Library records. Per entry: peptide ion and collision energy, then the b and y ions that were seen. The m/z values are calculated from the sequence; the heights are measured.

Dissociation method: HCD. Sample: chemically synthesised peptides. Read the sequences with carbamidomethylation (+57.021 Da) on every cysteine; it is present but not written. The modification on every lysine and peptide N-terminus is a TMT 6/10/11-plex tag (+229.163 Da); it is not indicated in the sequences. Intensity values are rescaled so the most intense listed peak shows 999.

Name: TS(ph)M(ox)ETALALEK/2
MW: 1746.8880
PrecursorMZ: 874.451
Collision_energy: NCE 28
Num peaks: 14
331.218 360 b1+
376.276 999 y1+
498.216 220 b2+
505.318 420 y2+
618.402 370 y3+
689.440 410 y4+
774.294 110 b4+
873.561 300 y6+
946.379 30 b6+
974.608 230 y7+
1059.463 60 b7+
1103.651 130 y8+
1250.686 90 y9+
1372.627 40 b10+

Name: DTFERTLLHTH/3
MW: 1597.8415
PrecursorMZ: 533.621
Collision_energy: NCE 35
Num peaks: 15
156.077 999 y1+
257.124 160 y2+
345.197 210 b1+
394.183 20 y3+
439.732 30 b5++
446.245 40 b2+
490.256 40 b6++
546.798 90 b7++
593.313 30 b3+
603.340 260 b8++
671.869 280 b9++
721.399 20 y6+
722.393 100 b10++
1092.589 10 b7+
1205.673 30 b8+

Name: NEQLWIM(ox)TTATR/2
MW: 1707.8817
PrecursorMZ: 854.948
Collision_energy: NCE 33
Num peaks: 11
175.119 571 y1+
344.213 571 b1+
347.204 143 y3+
448.251 285 y4+
473.256 714 b2+
549.299 285 y5+
601.314 714 b3+
714.398 999 b4+
809.419 143 y7+
900.478 714 b5+
1013.562 428 b6+

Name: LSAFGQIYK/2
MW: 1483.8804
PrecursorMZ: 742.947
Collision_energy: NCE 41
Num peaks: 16
343.254 819 b1+
376.276 779 y1+
430.286 889 b2+
501.323 749 b3+
539.339 919 y2+
648.392 430 b4+
652.423 360 y3+
705.413 410 b5+
780.482 100 y4+
833.472 999 b6+
837.503 430 y5+
946.556 300 b7+
984.572 240 y6+
1055.609 120 y7+
1109.619 100 b8+
1142.641 280 y8+

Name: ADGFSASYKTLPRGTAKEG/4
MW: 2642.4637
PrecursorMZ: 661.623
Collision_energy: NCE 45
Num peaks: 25
301.207 380 b1+
416.234 999 b2+
473.256 519 b3+
522.804 110 y8++
562.340 270 y3+
579.346 110 y9++
618.349 60 b13+++
620.324 470 b4+
629.869 90 y10++
633.377 160 y4+
646.379 90 y14+++
675.390 70 y15+++
693.377 290 b9++
707.356 440 b5+
734.425 160 y5+
743.419 240 y17+++
743.901 230 b10++
778.393 320 b6+
791.446 390 y6+
800.443 110 b11++
865.425 280 b7+
933.546 70 y13++
1012.581 90 y15++
1044.600 80 y8+
1258.732 80 y10+